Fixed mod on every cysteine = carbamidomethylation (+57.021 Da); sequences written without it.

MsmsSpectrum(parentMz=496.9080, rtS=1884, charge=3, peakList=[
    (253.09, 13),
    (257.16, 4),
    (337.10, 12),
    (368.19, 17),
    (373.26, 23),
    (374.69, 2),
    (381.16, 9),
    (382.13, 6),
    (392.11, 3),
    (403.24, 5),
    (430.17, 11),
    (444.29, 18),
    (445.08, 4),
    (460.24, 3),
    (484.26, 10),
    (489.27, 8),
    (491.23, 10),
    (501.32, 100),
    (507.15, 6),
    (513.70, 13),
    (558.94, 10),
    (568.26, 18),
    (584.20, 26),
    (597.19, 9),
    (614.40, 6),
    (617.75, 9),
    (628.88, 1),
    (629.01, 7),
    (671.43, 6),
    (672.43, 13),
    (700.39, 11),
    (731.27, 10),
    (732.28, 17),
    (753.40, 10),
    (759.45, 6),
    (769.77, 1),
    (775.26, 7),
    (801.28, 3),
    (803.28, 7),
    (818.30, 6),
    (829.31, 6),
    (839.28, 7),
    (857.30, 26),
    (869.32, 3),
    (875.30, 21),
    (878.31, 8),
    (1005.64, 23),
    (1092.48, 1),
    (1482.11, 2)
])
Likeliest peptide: SDHQ(+0.98)DFSGIGAVVR 95%
Mods: deamidation on Q4; Mass error: +1.1 ppm; Intensity explained: 44%; Backbone bonds with an ion: 7 of 13; Source protein: Susd and RagB outer membrane lipoprotein (SAMN05444388_10227, A0A1M5IBB6); Taxon: Flavobacterium johnsoniae; Residues the ladder does not order: S1-D5, V12-R14
Labelled peaks:
internal DH: 253.09
y2-17: 257.16
y3: 373.26
y4: 444.29
parent-17^3: 491.23
y5: 501.32
b5: 584.20
y6: 614.40
b6: 731.27
b7: 818.30
b8-18: 857.30

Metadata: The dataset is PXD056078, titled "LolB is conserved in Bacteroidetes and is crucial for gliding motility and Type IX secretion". Source organism: Flavobacterium johnsoniae. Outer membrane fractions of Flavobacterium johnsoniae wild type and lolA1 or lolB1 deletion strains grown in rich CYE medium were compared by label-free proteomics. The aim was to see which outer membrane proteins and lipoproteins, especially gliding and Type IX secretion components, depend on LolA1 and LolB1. Digestion protease: trypsin. Tandem mass spectra were obtained on timsTOF Pro.